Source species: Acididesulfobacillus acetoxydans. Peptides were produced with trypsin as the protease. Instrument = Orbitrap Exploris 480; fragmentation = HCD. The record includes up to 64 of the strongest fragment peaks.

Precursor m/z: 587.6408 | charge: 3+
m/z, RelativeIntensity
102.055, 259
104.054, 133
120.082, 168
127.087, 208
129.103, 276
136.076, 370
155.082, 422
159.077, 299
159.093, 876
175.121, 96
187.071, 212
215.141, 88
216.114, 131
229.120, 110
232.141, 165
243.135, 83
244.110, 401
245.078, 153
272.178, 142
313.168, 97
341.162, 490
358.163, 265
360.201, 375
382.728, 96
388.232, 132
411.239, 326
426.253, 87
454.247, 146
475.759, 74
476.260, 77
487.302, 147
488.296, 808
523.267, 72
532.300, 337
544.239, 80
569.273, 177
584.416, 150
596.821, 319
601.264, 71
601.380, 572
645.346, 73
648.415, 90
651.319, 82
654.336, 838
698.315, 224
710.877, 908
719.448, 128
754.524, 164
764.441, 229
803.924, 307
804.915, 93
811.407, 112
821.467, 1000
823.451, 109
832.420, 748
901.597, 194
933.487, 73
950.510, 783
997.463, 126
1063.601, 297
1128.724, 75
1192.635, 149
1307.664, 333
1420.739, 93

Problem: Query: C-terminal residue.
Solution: Arginine (R)

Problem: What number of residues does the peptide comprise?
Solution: It has 15 residues.

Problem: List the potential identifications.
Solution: {"PGWLDELEGYIKQGR": "near certain, 99%"}

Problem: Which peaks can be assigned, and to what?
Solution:
immonium E	102.06
a2	127.09
immonium Y	136.08
b2	155.08
EG-CO internal	159.08
immonium W	159.09
y1	175.12
EG internal	187.07
EL-CO internal	215.14
GW-CO internal	216.11
LD internal	229.12
y2	232.14
EL internal	243.14
GW internal	244.11
DE internal	245.08
a3	313.17
b3	341.16
LDE internal	358.16
y3	360.20
y6(2+)	382.73
y7(2+)	411.24
a4	426.25
b4	454.25
y8(2+)	475.76
y8(2+)+i	476.26
y4	488.30
y9(2+)	532.30
WLDE internal	544.24
b5	569.27
y10(2+)	596.82
y5	601.38
y11(2+)	654.34
b6	698.32
y12(2+)	710.88
y6	764.44
y13(2+)	803.92
b7	811.41
y7	821.47
y14(2+)	832.42
y8-NH3	933.49
y8	950.51
b9	997.46
y9	1063.60
y10	1192.64
y11	1307.66
y12	1420.74

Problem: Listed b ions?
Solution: b2, b3, b4, b5, b6, b7 and b9.

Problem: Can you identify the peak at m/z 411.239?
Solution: That peak, m/z 411.239, is y7(2+): the last 7 residues (GYIKQGR), charge 2+.

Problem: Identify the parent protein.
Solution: Ferredoxin hydrogenase (DEACI_0833, A0A8S0WWC6), residues 392 to 406.